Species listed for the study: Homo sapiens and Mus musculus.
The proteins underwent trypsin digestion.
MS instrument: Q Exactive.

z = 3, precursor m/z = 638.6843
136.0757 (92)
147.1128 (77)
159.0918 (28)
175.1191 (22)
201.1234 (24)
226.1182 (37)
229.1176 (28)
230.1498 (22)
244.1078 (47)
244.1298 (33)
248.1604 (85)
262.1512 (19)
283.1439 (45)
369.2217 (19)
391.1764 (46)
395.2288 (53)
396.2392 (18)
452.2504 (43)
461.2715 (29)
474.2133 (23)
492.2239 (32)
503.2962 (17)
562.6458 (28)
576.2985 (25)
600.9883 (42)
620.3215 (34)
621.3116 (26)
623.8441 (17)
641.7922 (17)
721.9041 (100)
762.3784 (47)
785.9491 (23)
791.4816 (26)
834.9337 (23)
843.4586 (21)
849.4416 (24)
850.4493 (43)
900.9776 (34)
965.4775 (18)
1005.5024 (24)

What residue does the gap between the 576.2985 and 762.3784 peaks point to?
Measured gap 186.0799 versus residue mass 186.0793: a match to tryptophan (W).

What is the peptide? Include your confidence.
{"IDDKPVKIDKWDGSAVK": "99%"}

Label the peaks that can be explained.
721.9041 y13++ | 147.1128 y1 | 762.3784 y7 | 600.9883 y16+++ | 900.9776 y16++ | 461.2715 y5 | 159.0918 immonium W | 562.6458 y15+++ | 229.1176 b2 | 576.2985 y6 | 201.1234 a2 | 1005.5024 y9 | 834.9337 b15++ | 785.9491 y14++ | 843.4586 y15++ | 623.8441 y11++